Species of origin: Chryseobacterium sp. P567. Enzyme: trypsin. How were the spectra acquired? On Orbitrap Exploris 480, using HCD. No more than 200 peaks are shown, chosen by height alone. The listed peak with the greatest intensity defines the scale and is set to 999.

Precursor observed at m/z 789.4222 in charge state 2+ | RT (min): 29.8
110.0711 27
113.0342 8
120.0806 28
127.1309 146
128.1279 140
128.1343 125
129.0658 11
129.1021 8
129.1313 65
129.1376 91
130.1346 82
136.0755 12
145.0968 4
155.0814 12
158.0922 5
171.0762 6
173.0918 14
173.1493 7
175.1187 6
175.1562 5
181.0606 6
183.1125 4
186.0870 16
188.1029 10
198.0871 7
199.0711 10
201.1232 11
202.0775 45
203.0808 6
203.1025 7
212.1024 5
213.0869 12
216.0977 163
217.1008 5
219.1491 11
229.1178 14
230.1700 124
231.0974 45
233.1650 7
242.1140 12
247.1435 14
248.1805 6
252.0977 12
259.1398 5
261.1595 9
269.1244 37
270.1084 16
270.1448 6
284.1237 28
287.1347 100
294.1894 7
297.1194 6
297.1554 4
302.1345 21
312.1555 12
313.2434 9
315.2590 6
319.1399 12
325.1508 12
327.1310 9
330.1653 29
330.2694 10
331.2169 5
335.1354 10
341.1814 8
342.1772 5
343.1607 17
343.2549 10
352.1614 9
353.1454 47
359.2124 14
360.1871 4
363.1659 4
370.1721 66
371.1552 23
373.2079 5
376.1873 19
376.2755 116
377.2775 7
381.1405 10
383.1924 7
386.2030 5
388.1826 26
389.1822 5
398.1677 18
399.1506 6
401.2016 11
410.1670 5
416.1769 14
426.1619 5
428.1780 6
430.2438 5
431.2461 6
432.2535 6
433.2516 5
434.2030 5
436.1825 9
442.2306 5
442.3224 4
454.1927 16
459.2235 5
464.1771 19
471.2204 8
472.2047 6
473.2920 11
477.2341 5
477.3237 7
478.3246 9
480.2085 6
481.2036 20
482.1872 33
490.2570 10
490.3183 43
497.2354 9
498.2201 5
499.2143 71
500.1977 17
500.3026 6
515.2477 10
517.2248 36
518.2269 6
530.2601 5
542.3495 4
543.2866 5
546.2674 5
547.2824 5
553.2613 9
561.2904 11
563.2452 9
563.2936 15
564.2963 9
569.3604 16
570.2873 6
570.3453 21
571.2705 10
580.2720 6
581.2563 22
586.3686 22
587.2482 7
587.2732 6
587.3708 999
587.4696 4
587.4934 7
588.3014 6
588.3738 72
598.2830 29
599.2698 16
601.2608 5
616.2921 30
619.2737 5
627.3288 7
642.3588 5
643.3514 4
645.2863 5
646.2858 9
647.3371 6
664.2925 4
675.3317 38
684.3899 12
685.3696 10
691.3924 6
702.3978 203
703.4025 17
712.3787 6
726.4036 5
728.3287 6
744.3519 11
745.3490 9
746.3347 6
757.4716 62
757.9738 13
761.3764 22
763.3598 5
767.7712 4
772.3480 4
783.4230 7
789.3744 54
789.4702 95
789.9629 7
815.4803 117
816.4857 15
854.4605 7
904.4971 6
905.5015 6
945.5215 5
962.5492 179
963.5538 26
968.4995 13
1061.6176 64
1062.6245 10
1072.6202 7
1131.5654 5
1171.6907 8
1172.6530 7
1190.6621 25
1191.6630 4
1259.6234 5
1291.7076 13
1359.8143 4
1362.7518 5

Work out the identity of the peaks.
* 376.2755 = y1
* 490.3183 = y2
* 587.3708 = y3
* 702.3978 = y4
* 815.4803 = y5
* 962.5492 = y6
* 1061.6176 = y7
* 1190.6621 = y8
* 1291.7076 = y9
* 1362.7518 = y10
* 216.0977 = b2
* 287.1347 = b3
* 388.1826 = b4
* 517.2248 = b5
* 616.2921 = b6
* 763.3598 = b7
* 473.2920 = y2-NH3
* 569.3604 = y3-H2O
* 570.3453 = y3-NH3
* 684.3899 = y4-H2O
* 685.3696 = y4-NH3
* 945.5215 = y6-NH3
* 1172.6530 = y8-H2O
* 198.0871 = b2-H2O
* 199.0711 = b2-NH3
* 269.1244 = b3-H2O
* 270.1084 = b3-NH3
* 370.1721 = b4-H2O
* 371.1552 = b4-NH3
* 499.2143 = b5-H2O
* 500.1977 = b5-NH3
* 598.2830 = b6-H2O
* 599.2698 = b6-NH3
* 746.3347 = b7-NH3
* 188.1029 = a2
* 259.1398 = a3
* 360.1871 = a4
* 588.3014 = a6
* 145.0968 = internal-AT-CO
* 155.0814 = internal-AT-H2O
* 158.0922 = internal-NA-CO
* 173.0918 = internal-AT
* 186.0870 = internal-NA
* 201.1232 = internal-EV-CO
* 203.1025 = internal-TE-CO
* 212.1024 = internal-PN
* 213.0869 = internal-DP
* 219.1491 = internal-VF-CO
* 229.1178 = internal-EV
* 231.0974 = internal-TE
* 233.1650 = internal-FL-CO
* 247.1435 = internal-VF
* 261.1595 = internal-FL
* 284.1237 = internal-ATE-H2O
* 302.1345 = internal-ATE
* 312.1555 = internal-TEV-H2O
* 327.1310 = internal-DPN
* 330.1653 = internal-TEV
* 376.1873 = internal-EVF
* 401.2016 = internal-ATEV
* 416.1769 = internal-NATE
* 477.2341 = internal-TEVF
* 120.0806 = imm F
* 230.1700 = whole tag
* 127.1309 = reporter
* 128.1279 = reporter
* 128.1343 = reporter
* 129.1313 = reporter
* 129.1376 = reporter
* 130.1346 = reporter
* 217.1008 = b2 iso1
* 377.2775 = y1 iso1
* 389.1822 = b4 iso1
* 518.2269 = b5 iso1
* 703.4025 = y4 iso1
* 816.4857 = y5 iso1
* 963.5538 = y6 iso1
* 1062.6245 = y7 iso1
* 1191.6630 = y8 iso1

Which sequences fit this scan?
TNATEVFLDPNK[TMT6plex]
Confidence: high, 99%

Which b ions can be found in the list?
b2, b3, b4, b5, b6 and b7.

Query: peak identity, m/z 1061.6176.
m/z: 1061.6176 | Ion: y7 | Description: the last 7 residues (VFLDPNK), charge 1+

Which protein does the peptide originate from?
prolyl oligopeptidase (EU348_13480, A0A411DP54, Chryseobacterium indologenes), residues 124 to 135.

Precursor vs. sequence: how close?
-0.1 ppm, based on a calculated m/z of 789.4223.